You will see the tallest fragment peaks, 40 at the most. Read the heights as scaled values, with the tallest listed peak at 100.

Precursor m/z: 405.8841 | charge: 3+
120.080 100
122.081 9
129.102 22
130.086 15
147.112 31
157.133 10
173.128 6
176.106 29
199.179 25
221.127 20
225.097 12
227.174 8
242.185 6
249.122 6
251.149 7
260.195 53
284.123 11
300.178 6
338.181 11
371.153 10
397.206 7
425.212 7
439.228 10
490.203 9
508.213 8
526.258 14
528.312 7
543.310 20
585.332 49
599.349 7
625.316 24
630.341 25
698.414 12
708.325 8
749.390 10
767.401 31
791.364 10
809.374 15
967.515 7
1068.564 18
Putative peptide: FTSLHSPADIK
Confidence: 99%
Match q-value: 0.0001 | Order not fixed by the main ion series: S3-L4, P7-D9
Ions assigned:
mz,ion
120.080,imm(F)
129.102,y1-H2O
130.086,y1-NH3
147.112,y1
221.127,a2
225.097,int(HS)
242.185,y2-H2O
249.122,b2
251.149,int(LH)
260.195,y2
284.123,int(PAD)
338.181,int(SLH)
371.153,int(SPAD)
397.206,int(PADI)
425.212,int(SLHS)
439.228,int(TSLH)
526.258,b10-H2O^2
543.310,y5
630.341,y6
749.390,y7-H2O
767.401,y7
967.515,y9
1068.564,y10

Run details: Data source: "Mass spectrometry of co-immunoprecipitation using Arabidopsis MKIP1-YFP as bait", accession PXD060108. The biological material was derived from Arabidopsis thaliana. Conditions of this sample: strain: Col-0; extract: anti-YFP co-immunoprecipitate. Protease: trypsin. What were the spectra measured on? Q Exactive. Processing: isotope clusters collapsed and converted to charge 1; other peaks left as measured.